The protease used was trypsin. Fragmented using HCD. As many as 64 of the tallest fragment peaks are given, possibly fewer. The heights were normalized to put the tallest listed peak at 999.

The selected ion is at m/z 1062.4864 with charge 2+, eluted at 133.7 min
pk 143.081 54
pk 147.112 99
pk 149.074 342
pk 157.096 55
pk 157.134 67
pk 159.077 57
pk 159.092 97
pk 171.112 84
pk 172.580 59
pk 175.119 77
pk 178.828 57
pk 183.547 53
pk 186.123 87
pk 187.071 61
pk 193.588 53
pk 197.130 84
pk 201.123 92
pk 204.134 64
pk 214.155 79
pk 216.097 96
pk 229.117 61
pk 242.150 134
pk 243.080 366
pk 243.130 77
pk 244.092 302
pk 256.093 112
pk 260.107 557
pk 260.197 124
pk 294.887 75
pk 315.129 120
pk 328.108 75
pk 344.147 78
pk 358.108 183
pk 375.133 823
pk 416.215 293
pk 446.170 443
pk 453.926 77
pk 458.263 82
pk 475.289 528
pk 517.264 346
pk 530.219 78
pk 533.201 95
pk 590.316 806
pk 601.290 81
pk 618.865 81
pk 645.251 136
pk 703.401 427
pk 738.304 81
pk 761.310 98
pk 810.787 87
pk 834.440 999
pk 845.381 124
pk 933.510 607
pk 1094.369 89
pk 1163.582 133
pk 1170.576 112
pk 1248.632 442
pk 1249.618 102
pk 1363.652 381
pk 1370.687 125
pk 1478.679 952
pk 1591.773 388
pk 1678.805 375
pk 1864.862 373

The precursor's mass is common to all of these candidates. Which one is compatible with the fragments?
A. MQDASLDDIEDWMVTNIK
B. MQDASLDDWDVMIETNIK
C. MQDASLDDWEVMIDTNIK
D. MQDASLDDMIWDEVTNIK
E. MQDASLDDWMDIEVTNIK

Best fit: C
A count of matched b and y ions gives 14 for A, 14 for B, 18 for C, 15 for D and 15 for E.

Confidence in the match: firm, 99%
Fragment annotation:
147.112: y1
159.077: internal AS
159.092: immonium W
187.071: internal DA
201.123: internal SL
216.097: internal TN
229.117: internal LD
243.080: b2-NH3
244.092: internal QD
260.107: b2
260.197: y2
315.129: internal QDA
344.147: internal LDD
358.108: b3-NH3
375.133: b3
446.170: b4
458.263: y4-NH3
475.289: y4
533.201: b5
590.316: y5
703.401: y6
761.310: b7
834.440: y7
933.510: y8
1248.632: y10
1363.652: y11
1478.679: y12
1591.773: y13
1678.805: y14
1864.862: y16